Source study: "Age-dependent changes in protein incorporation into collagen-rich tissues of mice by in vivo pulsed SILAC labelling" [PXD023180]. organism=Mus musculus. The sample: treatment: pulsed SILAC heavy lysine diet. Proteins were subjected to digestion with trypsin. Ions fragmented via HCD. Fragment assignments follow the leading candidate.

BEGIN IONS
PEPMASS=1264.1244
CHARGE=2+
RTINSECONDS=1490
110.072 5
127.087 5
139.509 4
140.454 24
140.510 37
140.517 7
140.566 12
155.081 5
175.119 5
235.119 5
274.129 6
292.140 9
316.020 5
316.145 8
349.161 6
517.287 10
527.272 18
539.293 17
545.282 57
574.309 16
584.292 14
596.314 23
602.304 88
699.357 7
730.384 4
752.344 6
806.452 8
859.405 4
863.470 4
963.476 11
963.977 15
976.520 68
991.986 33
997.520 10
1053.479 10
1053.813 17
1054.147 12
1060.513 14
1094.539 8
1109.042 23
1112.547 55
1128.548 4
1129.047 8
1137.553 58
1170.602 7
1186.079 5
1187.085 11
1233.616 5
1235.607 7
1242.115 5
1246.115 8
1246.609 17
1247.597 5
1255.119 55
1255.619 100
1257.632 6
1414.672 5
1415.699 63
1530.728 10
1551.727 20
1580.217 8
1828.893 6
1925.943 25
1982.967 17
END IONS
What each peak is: 175.119 y1; 539.293 y5; 596.314 y6; 806.452 y8; 863.470 y9; 976.520 y10; 1170.602 y12; 1257.632 y13; 1415.699 y15; 1530.728 y16; 1828.893 y19; 1925.943 y20; 963.476 y20(2+); 1982.967 y21; 991.986 y21(2+); 1060.513 y22(2+); 1109.042 y23(2+); 1137.553 y24(2+); 1187.085 y25(2+); 1235.607 y26(2+); 155.081 b2; 545.282 b6; 602.304 b7; 699.357 b8; 997.520 b11; 1112.547 b12; 1414.672 b16; 1551.727 b17; 1128.548 b25(2+); 1129.047 y24-NH3(2+); 527.272 b6-H2O; 584.292 b7-H2O; 1094.539 b12-H2O; 127.087 a2; 517.287 a6; 574.309 a7; 1255.119 p-H2O(2+); 1255.619 p-NH3(2+); 235.119 PH internal; 292.140 GPH internal; 349.161 GPHG internal; 110.072 immonium H; 963.977 y20(2+) 13C
Top hit: GPVGPHGPP[+15.9949]GKDGTSGHP[+15.9949]GPIGPP[+15.9949]GPR (confidence 0.60)
Precursor neutral mass: 2526.234 Da